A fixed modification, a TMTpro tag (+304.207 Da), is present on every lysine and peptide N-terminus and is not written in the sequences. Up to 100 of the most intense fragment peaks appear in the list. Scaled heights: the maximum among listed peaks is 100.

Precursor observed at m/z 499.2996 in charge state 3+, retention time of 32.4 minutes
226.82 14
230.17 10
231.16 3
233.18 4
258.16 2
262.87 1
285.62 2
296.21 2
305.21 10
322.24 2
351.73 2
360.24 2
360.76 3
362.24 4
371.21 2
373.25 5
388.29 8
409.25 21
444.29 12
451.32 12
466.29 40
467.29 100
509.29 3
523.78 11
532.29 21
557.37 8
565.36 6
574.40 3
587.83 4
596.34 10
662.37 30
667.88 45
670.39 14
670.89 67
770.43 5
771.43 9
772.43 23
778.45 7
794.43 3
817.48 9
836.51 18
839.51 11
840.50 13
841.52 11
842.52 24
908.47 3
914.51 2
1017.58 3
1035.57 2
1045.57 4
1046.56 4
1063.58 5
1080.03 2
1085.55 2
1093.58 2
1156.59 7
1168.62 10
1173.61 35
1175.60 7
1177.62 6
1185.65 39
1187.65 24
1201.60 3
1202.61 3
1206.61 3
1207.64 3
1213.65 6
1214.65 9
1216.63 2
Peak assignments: 231.16: b1^2, 305.21: tag ion, 351.73: b3^2, 409.25: b4^2, 451.32: y1, 509.29: y6-H2O^2, 557.37: b2-NH3, 565.36: y2, 574.40: b2, 662.37: y3-NH3, 794.43: y4, 817.48: b4, 914.51: b5-NH3, 1017.58: a6, 1035.57: y6, 1045.57: b6
Top hit: RLQDNNK
ID confidence: 0.90
Other contenders: none in contention
Mods: only the fixed ones; Calculated monoisotopic mass: 1494.8764 Da; Mass error: +0.4 ppm; Share of listed intensity explained: 15%; Bonds covered: 6 of 6; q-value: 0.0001; Protein match: Ribonuclease Y 1 (rny1, Q6MNQ3); Organism: Bdellovibrio bacteriovorus; Residues the ladder does not order: none

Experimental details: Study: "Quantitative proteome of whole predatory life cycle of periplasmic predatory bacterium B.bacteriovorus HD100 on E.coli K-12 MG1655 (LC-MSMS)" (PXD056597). Species sampled: Bdellovibrio bacteriovorus HD100. Experimental condition: strain: HD100 and K-12 MG1655; material: cell pellet; genotype: wild type; medium: Ca/HEPES buffer. Enzymatic digestion was performed using trypsin. Spectrometer: Orbitrap Fusion Lumos.